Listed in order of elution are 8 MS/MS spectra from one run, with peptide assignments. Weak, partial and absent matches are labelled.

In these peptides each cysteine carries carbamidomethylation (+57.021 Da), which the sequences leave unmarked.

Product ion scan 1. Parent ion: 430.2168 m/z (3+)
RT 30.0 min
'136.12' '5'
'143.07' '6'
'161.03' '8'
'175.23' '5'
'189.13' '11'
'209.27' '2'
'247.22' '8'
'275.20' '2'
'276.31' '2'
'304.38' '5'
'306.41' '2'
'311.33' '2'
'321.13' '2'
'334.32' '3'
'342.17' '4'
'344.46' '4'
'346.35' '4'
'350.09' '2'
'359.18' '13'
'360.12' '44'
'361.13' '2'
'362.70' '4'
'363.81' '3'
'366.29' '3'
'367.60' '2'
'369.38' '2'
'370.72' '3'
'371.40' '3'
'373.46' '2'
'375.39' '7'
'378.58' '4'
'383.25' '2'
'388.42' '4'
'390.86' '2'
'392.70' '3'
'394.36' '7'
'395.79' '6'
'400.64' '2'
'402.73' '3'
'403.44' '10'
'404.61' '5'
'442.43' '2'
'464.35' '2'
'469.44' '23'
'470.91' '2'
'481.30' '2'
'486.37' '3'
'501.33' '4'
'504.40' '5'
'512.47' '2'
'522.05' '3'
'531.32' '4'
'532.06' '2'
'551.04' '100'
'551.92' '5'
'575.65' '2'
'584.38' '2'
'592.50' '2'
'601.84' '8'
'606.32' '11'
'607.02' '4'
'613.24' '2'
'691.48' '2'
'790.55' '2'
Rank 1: STYFVCKVER
ID confidence: confident
Elemental formula: C57H89N15O17S
Precursor mass error: +0.3 ppm
Species: Sus scrofa
Precursor neutral mass: 1287.629 Da
Fragment assignments:
136.12  immonium Y
175.23  y1
189.13  b2
304.38  y2
346.35  y5++
403.44  y3
469.44  y7++
481.30  b4-H2O
531.32  y4
551.04  y8++
691.48  y5
790.55  y6

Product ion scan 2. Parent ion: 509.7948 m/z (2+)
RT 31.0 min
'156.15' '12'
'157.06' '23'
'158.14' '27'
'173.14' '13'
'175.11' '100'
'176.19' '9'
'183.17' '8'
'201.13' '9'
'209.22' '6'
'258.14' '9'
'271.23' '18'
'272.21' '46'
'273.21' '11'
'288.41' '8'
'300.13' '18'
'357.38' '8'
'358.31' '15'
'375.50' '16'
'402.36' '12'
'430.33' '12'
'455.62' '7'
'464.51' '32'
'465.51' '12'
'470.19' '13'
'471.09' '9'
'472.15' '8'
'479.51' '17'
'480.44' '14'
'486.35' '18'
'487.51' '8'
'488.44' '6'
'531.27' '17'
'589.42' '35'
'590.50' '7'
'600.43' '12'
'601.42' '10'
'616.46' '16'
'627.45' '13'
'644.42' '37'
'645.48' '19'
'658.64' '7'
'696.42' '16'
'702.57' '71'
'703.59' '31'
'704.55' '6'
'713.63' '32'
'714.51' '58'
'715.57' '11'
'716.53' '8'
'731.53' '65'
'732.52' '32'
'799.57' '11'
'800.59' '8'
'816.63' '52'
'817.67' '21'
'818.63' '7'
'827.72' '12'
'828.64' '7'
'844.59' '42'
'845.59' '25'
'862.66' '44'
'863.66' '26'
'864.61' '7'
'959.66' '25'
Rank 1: RCLTLSIR
ID confidence: confident
Elemental formula: C42H79N15O12S
Precursor mass error: -0.3 ppm
Precursor neutral mass: 1017.575 Da
Fragment assignments:
158.14  y1-NH3
175.11  y1
271.23  y2-NH3
288.41  y2
300.13  b2-NH3
357.38  y3-H2O
358.31  y3-NH3
375.50  y3
402.36  a3
430.33  b3
531.27  b4
589.42  y5
590.50  y5 M+1
627.45  b5-NH3
644.42  b5
645.48  b5 M+1
702.57  y6
703.59  y6 M+1
731.53  b6
732.52  b6 M+1
844.59  b7
845.59  b7 M+1
862.66  y7
863.66  y7 M+1

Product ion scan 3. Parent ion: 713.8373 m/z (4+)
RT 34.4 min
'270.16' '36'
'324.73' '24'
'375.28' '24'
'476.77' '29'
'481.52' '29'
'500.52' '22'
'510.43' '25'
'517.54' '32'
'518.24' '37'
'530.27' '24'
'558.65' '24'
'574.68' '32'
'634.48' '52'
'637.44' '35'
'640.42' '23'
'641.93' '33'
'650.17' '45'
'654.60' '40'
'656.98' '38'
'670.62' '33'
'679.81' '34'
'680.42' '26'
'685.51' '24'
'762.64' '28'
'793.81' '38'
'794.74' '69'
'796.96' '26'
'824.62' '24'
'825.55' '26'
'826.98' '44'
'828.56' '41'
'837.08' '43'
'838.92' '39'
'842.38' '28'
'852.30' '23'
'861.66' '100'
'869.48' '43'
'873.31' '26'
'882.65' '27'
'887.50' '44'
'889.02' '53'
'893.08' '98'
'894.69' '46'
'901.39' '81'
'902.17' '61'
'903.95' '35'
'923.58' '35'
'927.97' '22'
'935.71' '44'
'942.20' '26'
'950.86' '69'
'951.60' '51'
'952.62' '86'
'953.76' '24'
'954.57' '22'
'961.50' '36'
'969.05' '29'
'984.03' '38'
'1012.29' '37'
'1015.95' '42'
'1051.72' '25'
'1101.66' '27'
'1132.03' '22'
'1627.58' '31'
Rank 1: IRPISSIGQVQSYM(ox)EHHCHNATDR
ID confidence: probable
Elemental formula: C118H186N40O39S2
Precursor mass error: -1.4 ppm
Precursor neutral mass: 2851.320 Da
Fragment assignments:
270.16  b2
476.77  b9++
558.65  y13+++
762.64  y19+++
793.81  y12++
824.62  b8
873.31  y7
901.39  y14++
942.20  y15-H2O++ or y15-NH3++
950.86  y15++
952.62  b9
953.76  b9 M+1
1051.72  b10

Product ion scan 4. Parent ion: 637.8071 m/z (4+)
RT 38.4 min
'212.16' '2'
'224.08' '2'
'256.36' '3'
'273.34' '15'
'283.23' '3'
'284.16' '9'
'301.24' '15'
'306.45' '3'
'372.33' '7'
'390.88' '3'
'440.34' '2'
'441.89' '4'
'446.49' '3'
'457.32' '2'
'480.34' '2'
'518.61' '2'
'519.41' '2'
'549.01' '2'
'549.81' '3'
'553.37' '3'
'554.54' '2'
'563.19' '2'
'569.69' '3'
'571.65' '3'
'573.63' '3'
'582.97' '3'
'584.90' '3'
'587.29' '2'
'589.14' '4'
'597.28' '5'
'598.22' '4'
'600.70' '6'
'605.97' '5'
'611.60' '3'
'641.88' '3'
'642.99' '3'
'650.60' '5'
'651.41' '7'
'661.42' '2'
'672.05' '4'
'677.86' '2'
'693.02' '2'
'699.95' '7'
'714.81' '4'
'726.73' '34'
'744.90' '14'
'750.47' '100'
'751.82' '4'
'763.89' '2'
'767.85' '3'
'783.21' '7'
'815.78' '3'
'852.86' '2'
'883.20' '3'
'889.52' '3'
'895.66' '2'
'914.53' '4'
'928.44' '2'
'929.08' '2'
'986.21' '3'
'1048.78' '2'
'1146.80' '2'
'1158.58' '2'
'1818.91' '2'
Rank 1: NWAGAGHSLQQVTGHDHYNTNLK
ID confidence: probable
Elemental formula: C110H162N36O35
Precursor mass error: -0.4 ppm
Precursor neutral mass: 2547.199 Da
Fragment assignments:
273.34  a2
283.23  b2-H2O
284.16  b2-NH3
301.24  b2
372.33  b3
650.60  y11++
699.95  y12++
726.73  y20+++
750.47  y21+++
889.52  y7

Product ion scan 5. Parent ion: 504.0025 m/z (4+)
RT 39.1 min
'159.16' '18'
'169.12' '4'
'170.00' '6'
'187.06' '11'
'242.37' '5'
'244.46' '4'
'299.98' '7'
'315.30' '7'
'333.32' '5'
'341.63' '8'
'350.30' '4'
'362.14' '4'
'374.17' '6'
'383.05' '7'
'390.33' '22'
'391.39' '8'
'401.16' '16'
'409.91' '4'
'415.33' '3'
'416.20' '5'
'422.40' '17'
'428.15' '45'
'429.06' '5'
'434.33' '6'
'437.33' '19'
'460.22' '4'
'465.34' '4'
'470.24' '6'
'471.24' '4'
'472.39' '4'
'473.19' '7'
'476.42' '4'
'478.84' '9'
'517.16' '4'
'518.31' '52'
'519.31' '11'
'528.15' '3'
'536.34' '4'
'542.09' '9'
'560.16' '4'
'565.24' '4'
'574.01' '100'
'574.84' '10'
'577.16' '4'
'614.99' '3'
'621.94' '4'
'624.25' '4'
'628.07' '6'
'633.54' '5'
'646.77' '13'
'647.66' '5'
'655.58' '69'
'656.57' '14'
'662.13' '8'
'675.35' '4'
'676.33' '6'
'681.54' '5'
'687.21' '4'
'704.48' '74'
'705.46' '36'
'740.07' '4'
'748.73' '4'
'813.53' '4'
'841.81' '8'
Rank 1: KIVKETEGM(ox)NYWQGWK
ID confidence: confident
Elemental formula: C92H137N23O26S
Precursor mass error: -0.8 ppm
Precursor neutral mass: 2011.981 Da
Fragment assignments:
159.16  immonium W
242.37  b2
333.32  y2
390.33  y3
391.39  y3 M+1
437.33  b11+++
518.31  y4
519.31  y4 M+1
542.09  b13+++
574.01  b10++
646.77  b11-H2O++ or b11-NH3++
655.58  b11++
681.54  b6-H2O
704.48  y5
705.46  y5 M+1

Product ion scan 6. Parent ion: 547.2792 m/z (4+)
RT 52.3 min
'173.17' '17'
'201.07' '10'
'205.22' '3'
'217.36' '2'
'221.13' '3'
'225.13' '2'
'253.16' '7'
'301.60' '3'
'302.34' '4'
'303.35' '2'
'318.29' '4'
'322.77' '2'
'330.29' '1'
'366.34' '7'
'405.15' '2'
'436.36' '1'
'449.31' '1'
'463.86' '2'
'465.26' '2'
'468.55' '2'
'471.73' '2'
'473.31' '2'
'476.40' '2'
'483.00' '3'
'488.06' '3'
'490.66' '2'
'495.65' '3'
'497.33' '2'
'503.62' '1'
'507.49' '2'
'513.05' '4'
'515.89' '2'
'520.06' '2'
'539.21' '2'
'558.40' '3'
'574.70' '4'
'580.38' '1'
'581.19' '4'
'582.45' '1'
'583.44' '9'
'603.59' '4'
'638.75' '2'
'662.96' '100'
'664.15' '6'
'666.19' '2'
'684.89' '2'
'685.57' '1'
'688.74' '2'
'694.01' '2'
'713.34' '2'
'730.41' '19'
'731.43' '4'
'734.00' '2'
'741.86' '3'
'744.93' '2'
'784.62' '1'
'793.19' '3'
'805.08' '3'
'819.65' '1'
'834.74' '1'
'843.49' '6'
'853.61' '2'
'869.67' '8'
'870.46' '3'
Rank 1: unknown
Precursor neutral mass: 2185.088 Da

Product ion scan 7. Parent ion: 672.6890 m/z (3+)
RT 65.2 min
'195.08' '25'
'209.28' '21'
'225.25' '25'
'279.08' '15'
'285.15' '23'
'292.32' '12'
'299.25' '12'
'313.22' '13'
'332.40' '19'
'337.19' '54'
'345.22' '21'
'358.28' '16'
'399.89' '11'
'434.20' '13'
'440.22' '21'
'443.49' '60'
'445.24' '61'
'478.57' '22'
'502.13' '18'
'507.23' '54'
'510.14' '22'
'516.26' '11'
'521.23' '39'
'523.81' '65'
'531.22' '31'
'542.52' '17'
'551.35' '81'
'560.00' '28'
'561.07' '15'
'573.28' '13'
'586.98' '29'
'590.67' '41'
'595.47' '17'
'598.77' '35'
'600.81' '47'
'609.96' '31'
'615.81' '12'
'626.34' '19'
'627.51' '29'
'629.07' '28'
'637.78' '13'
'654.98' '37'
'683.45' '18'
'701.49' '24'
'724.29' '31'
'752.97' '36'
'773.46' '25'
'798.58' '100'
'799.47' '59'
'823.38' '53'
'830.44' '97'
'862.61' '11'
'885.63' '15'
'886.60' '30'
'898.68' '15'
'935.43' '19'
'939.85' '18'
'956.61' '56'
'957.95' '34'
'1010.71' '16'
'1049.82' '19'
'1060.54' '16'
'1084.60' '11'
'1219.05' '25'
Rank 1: DREQTLAAAYVPVMLNPK
ID confidence: confident
Elemental formula: C89H146N24O27S
Precursor mass error: -2.9 ppm
Precursor neutral mass: 2015.045 Da
Fragment assignments:
358.28  y3
399.89  y7++
443.49  b8++
531.22  y9++
551.35  b10-H2O++
600.81  b11-H2O++
609.96  b11++
637.78  y12++
683.45  y6-H2O
701.49  y6
773.46  b14++
798.58  y7
799.47  y7 M+1
885.63  b8
935.43  b17++
956.61  b9
1060.54  y9

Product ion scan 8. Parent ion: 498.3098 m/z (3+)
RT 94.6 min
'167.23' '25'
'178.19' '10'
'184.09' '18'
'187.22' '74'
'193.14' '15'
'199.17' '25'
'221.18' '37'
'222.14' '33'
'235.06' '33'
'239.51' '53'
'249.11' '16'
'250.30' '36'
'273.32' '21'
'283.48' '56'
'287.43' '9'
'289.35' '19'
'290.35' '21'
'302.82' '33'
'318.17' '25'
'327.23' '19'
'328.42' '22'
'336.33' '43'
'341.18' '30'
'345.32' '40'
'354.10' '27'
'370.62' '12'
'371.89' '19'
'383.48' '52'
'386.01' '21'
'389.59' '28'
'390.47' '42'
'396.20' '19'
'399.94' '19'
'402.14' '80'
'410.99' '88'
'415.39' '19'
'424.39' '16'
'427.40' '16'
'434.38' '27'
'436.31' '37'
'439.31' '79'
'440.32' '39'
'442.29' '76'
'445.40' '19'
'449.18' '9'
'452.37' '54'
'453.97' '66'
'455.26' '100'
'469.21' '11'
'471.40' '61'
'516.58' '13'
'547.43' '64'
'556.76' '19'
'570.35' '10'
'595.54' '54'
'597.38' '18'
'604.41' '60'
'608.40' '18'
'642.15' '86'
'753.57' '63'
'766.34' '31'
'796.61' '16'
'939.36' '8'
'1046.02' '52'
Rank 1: unidentified
Precursor neutral mass: 1491.908 Da

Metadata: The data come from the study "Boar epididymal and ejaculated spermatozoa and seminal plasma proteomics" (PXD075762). Sample from Sus scrofa domesticus. Recorded for this sample: strain: Pietrain; material: ejaculated spermatozoa; health: mature fertile; fraction: gel band 16; extract: SDS extraction, SDS-PAGE in-gel tryptic digest. The protease used was trypsin. Acquisition: CID on LTQ Orbitrap Velos. Fragment tolerance: 0.5 m/z.